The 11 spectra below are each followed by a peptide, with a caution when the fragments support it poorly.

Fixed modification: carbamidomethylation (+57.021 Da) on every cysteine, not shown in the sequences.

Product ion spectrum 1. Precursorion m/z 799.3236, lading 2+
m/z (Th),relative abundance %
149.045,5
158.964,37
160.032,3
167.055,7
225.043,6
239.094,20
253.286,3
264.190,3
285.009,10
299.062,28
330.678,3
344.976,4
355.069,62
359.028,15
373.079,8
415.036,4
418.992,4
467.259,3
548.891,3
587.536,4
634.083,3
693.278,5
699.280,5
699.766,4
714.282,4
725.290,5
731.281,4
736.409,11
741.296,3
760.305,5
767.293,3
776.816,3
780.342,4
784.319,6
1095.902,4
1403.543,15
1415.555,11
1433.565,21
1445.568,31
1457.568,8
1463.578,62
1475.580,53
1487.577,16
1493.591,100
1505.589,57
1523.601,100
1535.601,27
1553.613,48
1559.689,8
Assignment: none found

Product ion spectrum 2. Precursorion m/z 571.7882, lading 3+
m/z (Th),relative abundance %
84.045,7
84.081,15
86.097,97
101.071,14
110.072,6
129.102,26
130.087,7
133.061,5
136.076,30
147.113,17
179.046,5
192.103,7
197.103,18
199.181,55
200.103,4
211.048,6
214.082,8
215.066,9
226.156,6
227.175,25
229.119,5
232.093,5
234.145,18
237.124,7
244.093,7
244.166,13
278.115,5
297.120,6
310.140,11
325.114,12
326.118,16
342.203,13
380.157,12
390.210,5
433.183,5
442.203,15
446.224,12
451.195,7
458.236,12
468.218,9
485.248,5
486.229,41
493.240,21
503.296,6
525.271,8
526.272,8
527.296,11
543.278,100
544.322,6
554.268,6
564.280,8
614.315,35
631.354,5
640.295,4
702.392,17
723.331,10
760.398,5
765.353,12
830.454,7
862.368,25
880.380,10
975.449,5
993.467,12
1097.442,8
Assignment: none found

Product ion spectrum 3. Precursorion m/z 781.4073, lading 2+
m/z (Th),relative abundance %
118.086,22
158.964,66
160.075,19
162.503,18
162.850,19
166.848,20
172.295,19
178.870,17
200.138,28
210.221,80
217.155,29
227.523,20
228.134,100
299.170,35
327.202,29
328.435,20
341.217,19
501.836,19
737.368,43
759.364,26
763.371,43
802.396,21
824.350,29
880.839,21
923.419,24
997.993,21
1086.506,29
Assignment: unknown

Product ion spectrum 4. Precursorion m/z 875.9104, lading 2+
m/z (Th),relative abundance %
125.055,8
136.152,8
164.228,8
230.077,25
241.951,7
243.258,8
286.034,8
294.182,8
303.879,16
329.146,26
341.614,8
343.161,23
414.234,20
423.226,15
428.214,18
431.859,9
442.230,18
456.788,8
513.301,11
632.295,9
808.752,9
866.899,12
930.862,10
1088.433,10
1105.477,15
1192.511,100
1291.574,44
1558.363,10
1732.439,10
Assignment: no reliable match

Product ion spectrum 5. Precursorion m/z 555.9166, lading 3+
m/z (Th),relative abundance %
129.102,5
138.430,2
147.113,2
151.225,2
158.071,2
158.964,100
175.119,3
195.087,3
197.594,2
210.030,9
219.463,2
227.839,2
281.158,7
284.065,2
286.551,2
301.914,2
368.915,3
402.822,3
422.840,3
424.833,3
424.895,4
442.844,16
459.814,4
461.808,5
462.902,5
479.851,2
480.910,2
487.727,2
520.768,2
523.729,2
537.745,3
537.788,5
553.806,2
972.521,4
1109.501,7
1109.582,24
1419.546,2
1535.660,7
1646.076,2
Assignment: not identified

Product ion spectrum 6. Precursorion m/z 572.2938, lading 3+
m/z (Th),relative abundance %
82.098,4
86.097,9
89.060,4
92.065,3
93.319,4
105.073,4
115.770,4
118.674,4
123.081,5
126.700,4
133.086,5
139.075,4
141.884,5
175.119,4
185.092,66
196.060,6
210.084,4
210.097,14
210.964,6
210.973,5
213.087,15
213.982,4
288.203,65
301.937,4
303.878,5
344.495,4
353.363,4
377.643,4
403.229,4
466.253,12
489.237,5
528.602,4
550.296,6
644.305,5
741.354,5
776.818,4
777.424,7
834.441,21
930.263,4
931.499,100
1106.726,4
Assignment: no peptide assigned

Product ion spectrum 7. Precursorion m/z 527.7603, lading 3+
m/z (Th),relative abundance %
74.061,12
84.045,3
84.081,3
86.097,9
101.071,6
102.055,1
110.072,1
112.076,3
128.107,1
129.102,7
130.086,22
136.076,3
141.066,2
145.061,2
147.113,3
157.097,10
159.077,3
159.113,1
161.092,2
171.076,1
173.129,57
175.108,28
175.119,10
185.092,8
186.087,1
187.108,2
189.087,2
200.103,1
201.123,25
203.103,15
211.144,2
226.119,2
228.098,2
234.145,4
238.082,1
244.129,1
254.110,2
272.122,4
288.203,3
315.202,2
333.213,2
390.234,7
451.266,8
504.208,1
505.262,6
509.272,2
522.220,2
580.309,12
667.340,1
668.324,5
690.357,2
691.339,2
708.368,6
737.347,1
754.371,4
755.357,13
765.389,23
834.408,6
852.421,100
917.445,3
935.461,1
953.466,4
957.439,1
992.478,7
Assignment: no reliable match

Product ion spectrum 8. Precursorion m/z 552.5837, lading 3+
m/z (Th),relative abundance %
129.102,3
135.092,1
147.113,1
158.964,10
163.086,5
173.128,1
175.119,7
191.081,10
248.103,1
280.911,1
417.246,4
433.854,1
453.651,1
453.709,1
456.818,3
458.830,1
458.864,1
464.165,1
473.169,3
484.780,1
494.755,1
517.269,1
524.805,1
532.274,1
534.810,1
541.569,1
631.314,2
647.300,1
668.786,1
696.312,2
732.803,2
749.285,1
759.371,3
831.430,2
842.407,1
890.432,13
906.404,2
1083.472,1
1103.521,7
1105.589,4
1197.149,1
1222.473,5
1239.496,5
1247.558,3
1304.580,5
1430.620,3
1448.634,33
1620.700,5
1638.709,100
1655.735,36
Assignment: unassigned

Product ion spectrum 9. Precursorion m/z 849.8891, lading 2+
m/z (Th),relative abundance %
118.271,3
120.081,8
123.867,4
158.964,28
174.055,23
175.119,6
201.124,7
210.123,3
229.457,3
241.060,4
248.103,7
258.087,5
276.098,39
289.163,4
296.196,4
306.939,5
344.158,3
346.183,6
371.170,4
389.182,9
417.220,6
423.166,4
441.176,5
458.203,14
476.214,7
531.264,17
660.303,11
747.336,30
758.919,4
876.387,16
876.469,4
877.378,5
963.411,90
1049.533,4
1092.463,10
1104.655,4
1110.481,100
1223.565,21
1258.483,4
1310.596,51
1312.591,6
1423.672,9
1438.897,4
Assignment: none found

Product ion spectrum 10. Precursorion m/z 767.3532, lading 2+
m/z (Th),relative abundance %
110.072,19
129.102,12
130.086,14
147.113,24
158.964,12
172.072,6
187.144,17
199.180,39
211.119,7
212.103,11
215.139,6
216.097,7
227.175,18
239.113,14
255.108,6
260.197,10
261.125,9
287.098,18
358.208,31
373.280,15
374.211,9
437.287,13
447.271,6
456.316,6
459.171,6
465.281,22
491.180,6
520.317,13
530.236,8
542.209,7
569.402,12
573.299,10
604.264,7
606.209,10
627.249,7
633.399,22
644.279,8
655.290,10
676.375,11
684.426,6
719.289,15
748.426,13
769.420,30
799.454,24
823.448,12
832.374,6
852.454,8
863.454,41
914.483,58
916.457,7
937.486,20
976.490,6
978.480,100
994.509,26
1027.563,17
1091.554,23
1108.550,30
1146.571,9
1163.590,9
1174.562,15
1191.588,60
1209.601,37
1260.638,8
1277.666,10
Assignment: unknown

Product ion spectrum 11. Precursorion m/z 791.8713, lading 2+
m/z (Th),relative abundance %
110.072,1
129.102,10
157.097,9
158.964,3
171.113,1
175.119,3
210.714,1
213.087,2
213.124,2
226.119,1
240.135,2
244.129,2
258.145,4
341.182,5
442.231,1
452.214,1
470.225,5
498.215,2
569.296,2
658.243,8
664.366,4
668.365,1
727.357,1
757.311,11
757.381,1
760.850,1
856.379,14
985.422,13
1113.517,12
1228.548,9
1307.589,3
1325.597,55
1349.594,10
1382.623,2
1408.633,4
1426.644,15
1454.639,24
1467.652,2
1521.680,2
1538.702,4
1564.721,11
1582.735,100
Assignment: GVTPDKEVVCYCR (99%)
Mass error: +0.1 ppm; Cleavages seen: 10 of 12; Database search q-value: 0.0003
Labelled peaks: 129.10 is a2 | 157.10 is b2 | 175.12 is y1 | 213.09 is internal PD | 240.14 is b3-H2O | 244.13 is internal DK | 258.15 is b3 | 341.18 is internal PDK | 442.23 is a5 | 452.21 is b5-H2O | 470.23 is b5 | 498.22 is y3 | 569.30 is internal PDKEV | 658.24 is y4 | 668.37 is internal PDKEVV | 727.36 is b7 | 757.31 is y5 | 856.38 is y6 | 985.42 is y7 | 1113.52 is y8 | 1228.55 is y9 | 1307.59 is y10-H2O | 1325.60 is y10 | 1408.63 is b12 | 1426.64 is y11 | 1582.74 is precursor

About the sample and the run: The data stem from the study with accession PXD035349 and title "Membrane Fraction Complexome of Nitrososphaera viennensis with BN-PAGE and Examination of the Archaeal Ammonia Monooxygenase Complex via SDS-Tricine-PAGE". The analysed material came from Nitrososphaera viennensis EN76. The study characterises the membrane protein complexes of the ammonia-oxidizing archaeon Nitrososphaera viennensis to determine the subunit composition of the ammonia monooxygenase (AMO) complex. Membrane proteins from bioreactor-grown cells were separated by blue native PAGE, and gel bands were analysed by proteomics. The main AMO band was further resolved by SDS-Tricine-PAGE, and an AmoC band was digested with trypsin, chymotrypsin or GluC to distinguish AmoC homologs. Digest: trypsin. Analysis was carried out on Q Exactive HF. These are deconvoluted peaks, so an ion of higher charge, the precursor included, can appear at its 1+ m/z.